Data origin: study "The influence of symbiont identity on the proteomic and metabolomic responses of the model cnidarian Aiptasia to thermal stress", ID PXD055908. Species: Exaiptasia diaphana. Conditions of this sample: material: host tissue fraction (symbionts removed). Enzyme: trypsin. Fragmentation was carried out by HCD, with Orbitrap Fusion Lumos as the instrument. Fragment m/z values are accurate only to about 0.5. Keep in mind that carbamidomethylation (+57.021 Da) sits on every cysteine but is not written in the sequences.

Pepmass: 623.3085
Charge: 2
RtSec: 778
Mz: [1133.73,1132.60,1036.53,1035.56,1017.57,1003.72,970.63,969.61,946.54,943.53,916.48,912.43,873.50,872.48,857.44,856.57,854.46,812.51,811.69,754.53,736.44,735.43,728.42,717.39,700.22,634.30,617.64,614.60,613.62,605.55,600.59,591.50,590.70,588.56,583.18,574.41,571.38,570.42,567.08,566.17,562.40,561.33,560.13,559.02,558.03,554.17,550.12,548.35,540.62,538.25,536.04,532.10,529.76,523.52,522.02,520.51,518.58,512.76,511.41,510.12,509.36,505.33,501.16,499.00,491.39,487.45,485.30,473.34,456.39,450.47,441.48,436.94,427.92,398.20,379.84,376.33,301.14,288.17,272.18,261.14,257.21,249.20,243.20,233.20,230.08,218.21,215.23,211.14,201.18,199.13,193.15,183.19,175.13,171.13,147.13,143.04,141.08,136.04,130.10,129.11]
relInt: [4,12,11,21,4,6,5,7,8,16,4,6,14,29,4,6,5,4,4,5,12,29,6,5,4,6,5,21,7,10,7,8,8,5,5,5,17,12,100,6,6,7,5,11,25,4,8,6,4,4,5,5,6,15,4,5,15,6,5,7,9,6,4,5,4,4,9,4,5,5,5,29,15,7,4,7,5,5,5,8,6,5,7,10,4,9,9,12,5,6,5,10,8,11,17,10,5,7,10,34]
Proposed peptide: IPYHTEEGTAK
How sure: almost certain, 99%
Mods: none; Chemical formula: C55H84N14O19; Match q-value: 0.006; Source protein: Calx-beta domain-containing protein (A0A913Y4U1); Protein positions: 566-576; Measured neutral mass: 1244.602 Da
Peak annotations:
129.11	y1-18
136.04	Y immonium
147.13	y1
183.19	a2
193.15	b2-18
201.18	y2-17
211.14	b2
218.21	y2
376.33	y4
427.92	y8-18^2
436.94	y8^2
505.33	y5
509.36	y9-18^2
511.41	b4
518.58	y9^2
567.08	y10^2
614.60	precursor-18^2
634.30	y6
717.39	y7-18
735.43	y7
736.44	y7 M+1
854.46	y8-18
872.48	y8
873.50	y8 M+1
1017.57	y9-18
1035.56	y9
1036.53	y9 M+1
1132.60	y10
1133.73	y10 M+1